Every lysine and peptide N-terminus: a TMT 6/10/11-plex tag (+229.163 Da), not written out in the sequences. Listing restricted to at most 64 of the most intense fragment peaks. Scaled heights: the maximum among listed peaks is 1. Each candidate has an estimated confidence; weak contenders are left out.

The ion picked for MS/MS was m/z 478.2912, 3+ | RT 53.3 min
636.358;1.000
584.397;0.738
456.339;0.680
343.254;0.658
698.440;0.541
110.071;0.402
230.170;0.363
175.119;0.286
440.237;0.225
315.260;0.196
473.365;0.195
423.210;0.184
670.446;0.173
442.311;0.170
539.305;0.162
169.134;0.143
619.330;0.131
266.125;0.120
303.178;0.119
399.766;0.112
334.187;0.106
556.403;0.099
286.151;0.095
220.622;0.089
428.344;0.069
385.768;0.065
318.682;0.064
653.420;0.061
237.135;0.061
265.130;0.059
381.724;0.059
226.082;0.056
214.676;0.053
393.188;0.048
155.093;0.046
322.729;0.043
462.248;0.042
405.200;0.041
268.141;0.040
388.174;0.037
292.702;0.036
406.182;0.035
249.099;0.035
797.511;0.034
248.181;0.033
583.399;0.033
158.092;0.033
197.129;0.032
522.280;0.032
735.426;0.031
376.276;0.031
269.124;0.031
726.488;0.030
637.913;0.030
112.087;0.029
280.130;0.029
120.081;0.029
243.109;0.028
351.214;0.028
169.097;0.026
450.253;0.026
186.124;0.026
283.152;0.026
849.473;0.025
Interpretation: IIQNVPVHQR - high, 99%
PTMs: only the fixed ones | Calculated monoisotopic mass: 1431.8513 Da | Precursor error: +0.3 ppm | Backbone bonds with an ion: 9 of 9 | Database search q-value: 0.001 | Protein's organism: Homo sapiens | Measured neutral mass: 1431.852 Da | Peptide ends: one end was not made by the enzyme
Labelled peaks: 175.119 y1, 303.178 y2, 440.237 y3, 220.622 y3(2+), 539.305 y4, 636.358 y5, 318.682 y5(2+), 735.426 y6, 849.473 y7, 343.254 b1, 456.339 b2, 584.397 b3, 698.440 b4, 797.511 b5, 158.092 y1-17, 286.151 y2-17, 423.210 y3-17, 522.280 y4-17, 619.330 y5-17, 315.260 a1, 428.344 a2, 556.403 a3, 670.446 a4, 169.134 int VP-28, 197.129 int VP, 237.135 int VH, 243.109 int QN, 266.125 int HQ, 334.187 int PVH, 462.248 int PVHQ, 110.071 immonium H, 112.087 immonium R-17, 230.170 whole tag

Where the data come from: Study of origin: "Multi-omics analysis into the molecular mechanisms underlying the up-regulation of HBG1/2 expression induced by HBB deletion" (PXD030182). The origin of the sample is Homo sapiens. Sample conditions: strain: HUDEP2; material: cells; mixed conditions: wild type and HBB knockout. Digestion of the proteins employed trypsin. How were the spectra acquired? On LTQ Orbitrap, using HCD.